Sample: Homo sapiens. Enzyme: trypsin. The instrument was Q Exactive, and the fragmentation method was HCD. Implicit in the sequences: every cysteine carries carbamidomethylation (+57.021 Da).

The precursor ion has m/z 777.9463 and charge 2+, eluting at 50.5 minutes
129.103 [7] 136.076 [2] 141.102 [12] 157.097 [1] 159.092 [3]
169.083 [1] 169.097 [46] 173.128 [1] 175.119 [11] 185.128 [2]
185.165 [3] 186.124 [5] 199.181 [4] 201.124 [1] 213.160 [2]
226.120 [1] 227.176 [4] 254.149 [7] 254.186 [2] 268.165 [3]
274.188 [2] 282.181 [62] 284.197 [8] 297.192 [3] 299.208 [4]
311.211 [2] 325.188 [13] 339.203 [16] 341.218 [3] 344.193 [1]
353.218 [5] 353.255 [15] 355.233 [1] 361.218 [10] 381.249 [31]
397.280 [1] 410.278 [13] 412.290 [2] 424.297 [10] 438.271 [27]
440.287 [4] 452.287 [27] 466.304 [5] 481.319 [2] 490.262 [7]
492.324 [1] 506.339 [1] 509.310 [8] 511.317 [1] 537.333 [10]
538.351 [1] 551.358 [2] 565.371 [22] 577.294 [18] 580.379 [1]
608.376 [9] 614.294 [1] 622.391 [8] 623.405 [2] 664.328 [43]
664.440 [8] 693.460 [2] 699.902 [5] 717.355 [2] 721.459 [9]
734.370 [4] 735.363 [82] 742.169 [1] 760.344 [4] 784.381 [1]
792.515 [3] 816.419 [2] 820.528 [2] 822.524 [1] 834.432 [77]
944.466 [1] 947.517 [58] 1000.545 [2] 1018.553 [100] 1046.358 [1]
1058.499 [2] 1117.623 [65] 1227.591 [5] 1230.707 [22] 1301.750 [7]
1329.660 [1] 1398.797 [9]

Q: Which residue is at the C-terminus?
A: Arginine, written R.

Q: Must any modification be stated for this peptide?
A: Yes, it carries deamidation on Q13.

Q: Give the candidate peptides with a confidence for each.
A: GVPALVALVASSQ(deam)SVR (high)

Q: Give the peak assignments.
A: 129.103 a2 | 141.102 internal PA-CO | 157.097 b2 | 169.097 internal PA | 175.119 y1 | 185.128 internal AL | 185.165 internal LV-CO | 213.160 internal LV | 254.149 b3 | 268.165 internal VPA | 274.188 y2 | 282.181 internal PAL | 284.197 internal ALV | 297.192 a4 | 325.188 b4 | 344.193 y3-NH3 | 355.233 internal ALVA | 361.218 y3 | 381.249 internal VPAL | 397.280 internal LVAL | 410.278 a5 | 438.271 b5 | 452.287 internal PALVA | 490.262 y4 | 565.371 internal PALVAL | 577.294 y5 | 580.379 a7 | 608.376 b7 | 664.328 y6 | 699.902 y14^2 | 717.355 y7-H2O | 721.459 b8 | 735.363 y7 | 816.419 y8-H2O | 820.528 b9 | 834.432 y8 | 947.517 y9 | 1000.545 y10-H2O | 1018.553 y10 | 1117.623 y11 | 1230.707 y12 | 1301.750 y13 | 1398.797 y14